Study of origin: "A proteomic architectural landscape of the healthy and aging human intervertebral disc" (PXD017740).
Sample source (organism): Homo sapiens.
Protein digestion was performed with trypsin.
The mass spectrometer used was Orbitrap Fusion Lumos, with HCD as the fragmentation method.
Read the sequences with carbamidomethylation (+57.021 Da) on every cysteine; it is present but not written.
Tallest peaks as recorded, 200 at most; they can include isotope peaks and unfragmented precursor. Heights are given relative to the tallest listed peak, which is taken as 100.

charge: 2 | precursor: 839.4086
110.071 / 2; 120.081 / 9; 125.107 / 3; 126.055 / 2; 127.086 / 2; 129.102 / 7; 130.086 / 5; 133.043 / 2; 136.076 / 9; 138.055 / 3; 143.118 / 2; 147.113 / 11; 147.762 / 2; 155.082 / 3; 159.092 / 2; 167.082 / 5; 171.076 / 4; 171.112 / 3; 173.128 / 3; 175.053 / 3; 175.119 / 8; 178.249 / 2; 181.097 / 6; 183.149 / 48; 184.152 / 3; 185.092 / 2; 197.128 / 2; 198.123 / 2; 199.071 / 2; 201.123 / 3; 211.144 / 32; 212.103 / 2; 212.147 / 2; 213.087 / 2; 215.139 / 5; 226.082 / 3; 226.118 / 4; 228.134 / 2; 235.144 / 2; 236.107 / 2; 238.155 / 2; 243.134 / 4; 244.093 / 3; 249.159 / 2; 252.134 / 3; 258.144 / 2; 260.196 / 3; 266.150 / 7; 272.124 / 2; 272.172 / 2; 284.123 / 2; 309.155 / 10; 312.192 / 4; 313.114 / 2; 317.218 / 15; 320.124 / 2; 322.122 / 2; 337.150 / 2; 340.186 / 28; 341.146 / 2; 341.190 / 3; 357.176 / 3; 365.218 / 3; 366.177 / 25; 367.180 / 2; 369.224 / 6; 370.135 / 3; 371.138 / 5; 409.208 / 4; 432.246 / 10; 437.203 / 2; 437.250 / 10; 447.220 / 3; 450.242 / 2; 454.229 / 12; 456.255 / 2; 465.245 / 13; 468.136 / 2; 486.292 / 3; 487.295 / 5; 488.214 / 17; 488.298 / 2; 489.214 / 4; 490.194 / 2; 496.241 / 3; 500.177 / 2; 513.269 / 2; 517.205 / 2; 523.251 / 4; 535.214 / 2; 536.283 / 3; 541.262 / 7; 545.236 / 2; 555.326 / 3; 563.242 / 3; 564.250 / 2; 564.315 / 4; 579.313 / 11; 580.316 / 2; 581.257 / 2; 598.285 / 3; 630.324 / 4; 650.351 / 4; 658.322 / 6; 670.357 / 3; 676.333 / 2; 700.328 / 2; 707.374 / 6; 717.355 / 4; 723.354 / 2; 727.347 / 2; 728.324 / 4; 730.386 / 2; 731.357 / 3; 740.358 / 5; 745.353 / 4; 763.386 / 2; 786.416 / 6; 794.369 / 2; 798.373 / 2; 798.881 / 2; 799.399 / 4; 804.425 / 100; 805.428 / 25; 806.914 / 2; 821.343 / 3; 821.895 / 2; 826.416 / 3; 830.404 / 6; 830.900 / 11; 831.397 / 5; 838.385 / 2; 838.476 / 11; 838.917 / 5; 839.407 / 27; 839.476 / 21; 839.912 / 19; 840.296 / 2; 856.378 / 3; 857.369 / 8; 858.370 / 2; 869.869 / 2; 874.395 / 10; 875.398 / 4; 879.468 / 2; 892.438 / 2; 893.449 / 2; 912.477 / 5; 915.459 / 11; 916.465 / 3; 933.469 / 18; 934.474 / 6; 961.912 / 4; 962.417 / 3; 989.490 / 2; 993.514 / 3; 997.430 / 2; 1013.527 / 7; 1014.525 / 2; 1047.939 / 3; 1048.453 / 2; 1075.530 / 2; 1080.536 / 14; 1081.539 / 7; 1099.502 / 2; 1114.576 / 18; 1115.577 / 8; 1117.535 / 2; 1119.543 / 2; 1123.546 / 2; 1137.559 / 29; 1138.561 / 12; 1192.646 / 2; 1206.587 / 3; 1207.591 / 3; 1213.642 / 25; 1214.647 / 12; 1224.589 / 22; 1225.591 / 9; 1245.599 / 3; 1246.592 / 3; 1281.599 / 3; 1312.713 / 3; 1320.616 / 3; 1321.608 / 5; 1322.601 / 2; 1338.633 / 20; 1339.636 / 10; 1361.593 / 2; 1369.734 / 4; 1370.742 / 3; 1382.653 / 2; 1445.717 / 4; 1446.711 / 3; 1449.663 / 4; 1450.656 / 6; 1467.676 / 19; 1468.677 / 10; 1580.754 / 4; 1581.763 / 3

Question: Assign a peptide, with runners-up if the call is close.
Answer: PLENSGFEPGAFDGLK (prob. 99%)

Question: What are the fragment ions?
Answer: y1 (147.11) | y2 (260.20) | y3 (317.22) | y4 (432.25) | y5 (579.31) | y6 (650.35) | y7 (707.37) | y8 (804.43) | y9 (933.47) | y10 (1080.54) | y11 (1137.56) | y12 (1224.59) | y13 (1338.63) | y14 (1467.68) | y15 (1580.75) | b2 (211.14) | b3 (340.19) | b4 (454.23) | b5 (541.26) | b6 (598.29) | b7 (745.35) | b8 (874.40) | b11 (1099.50) | b13 (1361.59) | y1-H2O (129.10) | y1-NH3 (130.09) | y8-H2O (786.42) | y9-H2O (915.46) | y11-H2O (1119.54) | y12-H2O (1206.59) | y13-H2O (1320.62) | y13-NH3 (1321.61) | y14-H2O (1449.66) | y14-NH3 (1450.66) | b4-NH3 (437.20) | b5-H2O (523.25) | b6-NH3 (581.26) | b7-H2O (727.35) | b7-NH3 (728.32) | b8-H2O (856.38) | b8-NH3 (857.37) | a2 (183.15) | a3 (312.19) | a5 (513.27) | a7 (717.36) | precursor-H2O++ (830.40) | precursor-NH3++ (830.90) | precursor++ (839.41) | internal PG-CO (127.09) | internal GL-CO (143.12) | internal PG (155.08) | internal GL (171.11) | internal LE-CO (215.14) | internal EN-H2O (226.08) | internal PGA (226.12) | internal LE (243.13) | internal EN (244.09) | internal EPG (284.12) | internal FDG (320.12) | internal LEN (357.18) | internal PGAFD (488.21) | internal PGAFDG (545.24) | immonium F (120.08) | a2 M+1 (184.15) | b2 M+1 (212.15) | b3 M+1 (341.19) | internal PGAFD M+1 (489.21) | y5 M+1 (580.32) | y8 M+1 (805.43) | precursor-NH3++ M+1 (831.40) | precursor++ M+1 (839.91) | b8-NH3 M+1 (858.37) | b8 M+1 (875.40) | y9-H2O M+1 (916.47) | y9 M+1 (934.47) | y10 M+1 (1081.54) | y11 M+1 (1138.56) | y12-H2O M+1 (1207.59) | y12 M+1 (1225.59) | y13-NH3 M+1 (1322.60) | y13 M+1 (1339.64) | y14 M+1 (1468.68) | y15 M+1 (1581.76)

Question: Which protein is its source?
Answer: Biglycan (BGN, P21810), residues 194 to 209.

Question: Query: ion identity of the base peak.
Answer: Ion y8 is the peak at m/z 804.425: the last 8 residues (PGAFDGLK), charge 1+.

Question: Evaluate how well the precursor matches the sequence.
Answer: Computed m/z 839.4096, giving -1.2 ppm error.